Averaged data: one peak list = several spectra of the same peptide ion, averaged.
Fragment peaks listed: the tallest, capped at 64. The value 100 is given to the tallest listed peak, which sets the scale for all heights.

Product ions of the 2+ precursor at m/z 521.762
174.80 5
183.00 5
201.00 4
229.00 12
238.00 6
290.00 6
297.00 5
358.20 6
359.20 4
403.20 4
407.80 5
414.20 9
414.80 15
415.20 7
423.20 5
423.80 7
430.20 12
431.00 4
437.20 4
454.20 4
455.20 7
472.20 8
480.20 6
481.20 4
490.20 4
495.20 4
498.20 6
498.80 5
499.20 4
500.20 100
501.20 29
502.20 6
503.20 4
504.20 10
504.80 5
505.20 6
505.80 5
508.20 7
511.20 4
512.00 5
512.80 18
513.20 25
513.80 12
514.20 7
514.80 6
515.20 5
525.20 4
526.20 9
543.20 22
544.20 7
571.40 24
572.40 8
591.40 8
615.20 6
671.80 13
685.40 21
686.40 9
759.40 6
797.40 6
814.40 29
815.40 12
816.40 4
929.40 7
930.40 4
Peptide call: IDENAPLDR [0.99]
Molecular formula: C43H71N13O17 | Calculated monoisotopic mass: 1041.5091 Da | Share of listed intensity explained: 55% | Cleavages seen: 6 of 8
Labelled peaks: 229.00 is b2; 358.20 is b3; 403.20 is y3; 454.20 is b4-H2O; 455.20 is b4-NH3; 472.20 is b4; 500.20 is y4; 501.20 is y4 iso1; 512.80 is precursor-H2O^2; 525.20 is b5-H2O; 526.20 is b5-NH3; 543.20 is b5; 544.20 is b5 iso1; 571.40 is y5; 572.40 is y5 iso1; 685.40 is y6; 686.40 is y6 iso1; 797.40 is y7-NH3; 814.40 is y7; 815.40 is y7 iso1; 929.40 is y8; 930.40 is y8 iso1

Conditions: The sample was prepared from Danio rerio. Peptides were fragmented with CID. Fragment masses are of low resolution, good to about 0.5 m/z.